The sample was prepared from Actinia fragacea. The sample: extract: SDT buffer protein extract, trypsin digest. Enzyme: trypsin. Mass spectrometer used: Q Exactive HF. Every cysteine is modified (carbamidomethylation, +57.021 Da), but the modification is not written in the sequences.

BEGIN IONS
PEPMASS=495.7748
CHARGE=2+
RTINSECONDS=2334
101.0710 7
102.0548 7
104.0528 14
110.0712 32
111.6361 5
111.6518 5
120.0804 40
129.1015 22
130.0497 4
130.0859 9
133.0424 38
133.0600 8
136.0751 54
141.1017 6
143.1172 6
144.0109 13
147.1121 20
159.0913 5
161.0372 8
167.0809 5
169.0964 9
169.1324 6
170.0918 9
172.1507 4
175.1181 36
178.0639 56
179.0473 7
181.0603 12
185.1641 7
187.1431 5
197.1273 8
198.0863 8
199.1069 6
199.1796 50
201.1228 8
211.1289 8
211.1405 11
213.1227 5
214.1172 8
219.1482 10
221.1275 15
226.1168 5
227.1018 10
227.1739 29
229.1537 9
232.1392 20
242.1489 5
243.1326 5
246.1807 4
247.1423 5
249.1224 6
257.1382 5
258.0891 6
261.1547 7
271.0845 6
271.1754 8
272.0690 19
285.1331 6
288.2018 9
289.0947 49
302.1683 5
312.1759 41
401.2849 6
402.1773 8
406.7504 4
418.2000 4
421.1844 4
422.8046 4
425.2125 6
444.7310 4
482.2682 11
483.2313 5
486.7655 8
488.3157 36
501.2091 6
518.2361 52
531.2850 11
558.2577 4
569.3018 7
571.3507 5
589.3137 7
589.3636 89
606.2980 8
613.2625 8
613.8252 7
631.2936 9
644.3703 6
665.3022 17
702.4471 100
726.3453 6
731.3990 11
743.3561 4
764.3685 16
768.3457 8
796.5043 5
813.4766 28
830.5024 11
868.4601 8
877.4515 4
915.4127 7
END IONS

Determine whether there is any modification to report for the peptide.
No, none.

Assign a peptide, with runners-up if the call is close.
CQLTSILR
P(correct): 0.99

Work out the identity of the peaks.
| m/z | ion |
|---|---|
| 101.0710 | imm. Q |
| 133.0424 | a1 |
| 175.1181 | y1 |
| 271.0845 | b2-H2O |
| 271.1754 | y2-NH3 |
| 272.0690 | b2-NH3 |
| 288.2018 | y2 |
| 289.0947 | b2 |
| 302.1683 | internal LTS |
| 401.2849 | y3 |
| 402.1773 | b3 |
| 406.7504 | y7-H2O(2+) |
| 486.7655 | precursor-H2O(2+) |
| 488.3157 | y4 |
| 571.3507 | y5-H2O |
| 589.3636 | y5 |
| 702.4471 | y6 |
| 813.4766 | y7-NH3 |
| 830.5024 | y7 |